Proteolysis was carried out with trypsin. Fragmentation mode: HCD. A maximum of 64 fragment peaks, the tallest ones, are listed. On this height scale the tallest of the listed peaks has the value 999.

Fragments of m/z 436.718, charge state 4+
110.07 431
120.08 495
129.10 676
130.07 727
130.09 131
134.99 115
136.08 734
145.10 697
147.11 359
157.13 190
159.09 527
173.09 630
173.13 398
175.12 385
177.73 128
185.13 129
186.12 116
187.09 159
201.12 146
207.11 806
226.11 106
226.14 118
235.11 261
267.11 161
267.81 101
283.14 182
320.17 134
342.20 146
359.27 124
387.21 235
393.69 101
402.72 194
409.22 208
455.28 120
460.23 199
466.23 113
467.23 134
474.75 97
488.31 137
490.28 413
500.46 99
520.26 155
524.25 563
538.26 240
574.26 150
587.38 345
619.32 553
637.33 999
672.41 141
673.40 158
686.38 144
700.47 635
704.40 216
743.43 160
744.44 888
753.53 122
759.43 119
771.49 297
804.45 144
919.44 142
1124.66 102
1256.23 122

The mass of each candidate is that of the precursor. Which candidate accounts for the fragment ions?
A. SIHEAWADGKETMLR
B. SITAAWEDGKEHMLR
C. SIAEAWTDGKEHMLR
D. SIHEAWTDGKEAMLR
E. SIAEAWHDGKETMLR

It is D, SIHEAWTDGKEAMLR. Count the b and y ions that match: 4 for A, 2 for B, 2 for C, 9 for D and 2 for E.

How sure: 0.99
Annotation:
ion	m/z
Imm-H	110.07
Imm-W	159.09
a2	173.13
y1	175.12
b2	201.12
b3-H2O	320.17
y7++	402.72
y8++	460.23
b4	467.23
y4	490.28
b5-H2O	520.26
b5	538.26
y5	619.32
y7	804.45